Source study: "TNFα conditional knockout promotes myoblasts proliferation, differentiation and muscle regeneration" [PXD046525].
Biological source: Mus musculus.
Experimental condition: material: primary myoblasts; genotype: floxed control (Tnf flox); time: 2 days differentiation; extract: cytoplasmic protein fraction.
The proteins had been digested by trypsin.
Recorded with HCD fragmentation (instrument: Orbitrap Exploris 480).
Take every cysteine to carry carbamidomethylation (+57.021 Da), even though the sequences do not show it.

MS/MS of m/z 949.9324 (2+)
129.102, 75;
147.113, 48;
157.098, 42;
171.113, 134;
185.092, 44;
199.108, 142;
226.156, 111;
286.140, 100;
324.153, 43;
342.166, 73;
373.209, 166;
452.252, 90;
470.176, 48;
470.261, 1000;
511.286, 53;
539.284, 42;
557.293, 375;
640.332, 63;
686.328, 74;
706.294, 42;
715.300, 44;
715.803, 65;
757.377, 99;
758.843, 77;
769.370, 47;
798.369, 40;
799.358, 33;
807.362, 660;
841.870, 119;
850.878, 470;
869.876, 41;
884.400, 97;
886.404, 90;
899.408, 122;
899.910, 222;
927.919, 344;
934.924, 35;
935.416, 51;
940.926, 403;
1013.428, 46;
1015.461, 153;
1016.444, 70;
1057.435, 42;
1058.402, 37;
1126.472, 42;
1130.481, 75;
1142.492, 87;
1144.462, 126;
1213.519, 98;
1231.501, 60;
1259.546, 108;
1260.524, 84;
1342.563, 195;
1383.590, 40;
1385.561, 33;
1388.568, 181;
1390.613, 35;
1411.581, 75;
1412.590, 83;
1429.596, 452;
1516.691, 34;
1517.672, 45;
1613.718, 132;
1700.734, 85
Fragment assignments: 147.113 y1 +K, 373.209 y3 +PE, 470.261 y4 +P, 557.293 y5 +S, 686.328 y6 +E, 757.377 y7 +A, 886.404 y8 +E, 1015.461 y9 +E, 1130.481 y10 +D, 1259.546 y11 +E, 1388.568 y12 +E, 1516.691 y13 +K, 758.843 y13²⁺, 1613.718 y14 +P, 807.362 y14²⁺, 1700.734 y15 +S, 850.878 y15²⁺, 899.408 y16²⁺ +P, 199.108 b2 +TP, 286.140 b3 +S, 511.286 b5 +PK, 640.332 b6 +E, 769.370 b7 +E, 884.400 b8 +D, 1013.428 b9 +E, 1142.492 b10 +E, 1213.519 b11 +A, 1342.563 b12 +E, 1429.596 b13 +S, 715.300 b13²⁺, 129.102 y1-H2O, 452.252 y4-H2O, 539.284 y5-H2O, 798.369 y14-H2O²⁺, 841.870 y15-H2O²⁺, 1411.581 b13-H2O, 1412.590 b13-NH3, 706.294 b13-H2O²⁺, 171.113 a2, 940.926 p-H2O²⁺, 157.098 internal PS-CO, 185.092 internal PS, 226.156 internal PK, 324.153 internal PPE, 715.803 b13²⁺ iso1, 899.910 y16²⁺ iso1
Putative peptide: TPSPKEEDEEAESPPEK
Match probability: 99%
Competing matches: none found
Modified residues: none | Molecular formula: C79H123N19O35 | Error: +3.9 ppm | Explained intensity: 85% | Bonds covered: 15 of 16 | Source protein: Nuclear ubiquitous casein and cyclin-dependent kinase substrate 1 (Nucks1, Q80XU3) | Residues: 202-218 | Protein's organism: Mus musculus